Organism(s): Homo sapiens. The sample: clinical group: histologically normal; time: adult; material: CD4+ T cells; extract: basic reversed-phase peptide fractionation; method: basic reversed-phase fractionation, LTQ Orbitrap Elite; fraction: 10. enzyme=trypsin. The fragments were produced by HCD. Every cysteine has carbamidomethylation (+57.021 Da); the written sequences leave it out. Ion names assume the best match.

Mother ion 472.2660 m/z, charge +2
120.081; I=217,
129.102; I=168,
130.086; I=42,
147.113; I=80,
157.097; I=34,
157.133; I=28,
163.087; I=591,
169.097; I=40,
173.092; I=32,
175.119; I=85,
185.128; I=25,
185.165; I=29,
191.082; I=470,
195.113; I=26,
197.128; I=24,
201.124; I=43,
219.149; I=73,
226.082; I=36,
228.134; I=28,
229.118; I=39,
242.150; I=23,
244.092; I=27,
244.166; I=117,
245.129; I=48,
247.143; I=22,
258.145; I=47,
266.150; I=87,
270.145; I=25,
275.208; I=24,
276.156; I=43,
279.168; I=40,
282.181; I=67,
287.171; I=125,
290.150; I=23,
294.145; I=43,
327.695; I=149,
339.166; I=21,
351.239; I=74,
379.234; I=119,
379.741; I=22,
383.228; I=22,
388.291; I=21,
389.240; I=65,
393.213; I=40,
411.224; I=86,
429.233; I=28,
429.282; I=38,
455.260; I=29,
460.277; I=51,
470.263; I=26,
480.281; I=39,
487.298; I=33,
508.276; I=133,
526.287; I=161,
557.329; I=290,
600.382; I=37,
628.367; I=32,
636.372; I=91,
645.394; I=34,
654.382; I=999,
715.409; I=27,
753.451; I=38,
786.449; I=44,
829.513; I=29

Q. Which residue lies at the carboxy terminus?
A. Lysine, written K.

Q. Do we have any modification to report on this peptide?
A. Yes. Mods: carbamylation on the N-terminus.

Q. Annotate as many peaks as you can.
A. 147.11 y1, 276.16 y2, 389.24 y3, 460.28 y4, 557.33 y5, 279.17 y5²⁺, 654.38 y6, 327.70 y6²⁺, 753.45 y7, 191.08 b1, 290.15 b2, 129.10 y1-H2O, 130.09 y1-NH3, 258.15 y2-H2O, 636.37 y6-H2O, 163.09 a1, 157.13 int AL-CO, 169.10 int PA, 185.13 int AL, 195.11 int PP, 197.13 int VP, 266.15 int PPA, 282.18 int PAL, 379.23 int PPAL, 411.22 int PALE, 508.28 int PPALE, 120.08 immonium F

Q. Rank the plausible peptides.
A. (carb)-FVPPALEK
P(correct): 99%

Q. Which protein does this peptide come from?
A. NAD(P)H-hydrate epimerase (NAXE, Q8NCW5), residues 262 to 269.